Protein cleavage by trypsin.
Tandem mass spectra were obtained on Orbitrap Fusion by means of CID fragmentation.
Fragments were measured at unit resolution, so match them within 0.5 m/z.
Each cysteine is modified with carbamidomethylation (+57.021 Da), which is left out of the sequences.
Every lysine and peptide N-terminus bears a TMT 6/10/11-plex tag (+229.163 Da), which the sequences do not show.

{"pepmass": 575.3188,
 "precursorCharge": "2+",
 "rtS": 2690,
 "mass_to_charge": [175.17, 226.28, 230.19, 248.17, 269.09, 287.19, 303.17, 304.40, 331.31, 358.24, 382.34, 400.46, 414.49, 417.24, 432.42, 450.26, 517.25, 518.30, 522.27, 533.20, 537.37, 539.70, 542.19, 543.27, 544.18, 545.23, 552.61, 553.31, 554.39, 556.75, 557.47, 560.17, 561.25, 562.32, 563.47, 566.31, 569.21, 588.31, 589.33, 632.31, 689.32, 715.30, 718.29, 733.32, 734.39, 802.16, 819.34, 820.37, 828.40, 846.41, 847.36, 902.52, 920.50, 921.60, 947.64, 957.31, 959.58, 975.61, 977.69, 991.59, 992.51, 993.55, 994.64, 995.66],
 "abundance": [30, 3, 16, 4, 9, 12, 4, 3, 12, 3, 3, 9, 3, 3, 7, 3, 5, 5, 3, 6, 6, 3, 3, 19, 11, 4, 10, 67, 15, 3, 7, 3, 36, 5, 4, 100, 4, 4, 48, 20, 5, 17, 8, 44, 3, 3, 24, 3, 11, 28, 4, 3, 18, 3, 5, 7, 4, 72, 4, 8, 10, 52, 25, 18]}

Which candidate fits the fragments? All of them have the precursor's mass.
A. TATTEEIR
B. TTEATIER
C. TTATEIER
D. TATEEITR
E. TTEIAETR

The answer is TTEATIER, option B.

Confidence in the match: 99%
Fragment assignments: [(175.17, "y1"), (287.19, "y2-NH3"), (303.17, "a1"), (331.31, "b1"), (417.24, "y3"), (533.20, "a3"), (543.27, "b3-H2O"), (561.25, "b3"), (562.32, "b3 M+1"), (566.31, "precursor-H2O^2"), (589.33, "y5"), (632.31, "b4"), (715.30, "b5-H2O"), (718.29, "y6"), (733.32, "b5"), (734.39, "b5 M+1"), (819.34, "y7"), (820.37, "y7 M+1"), (828.40, "b6-H2O"), (846.41, "b6"), (847.36, "b6 M+1"), (975.61, "b7")]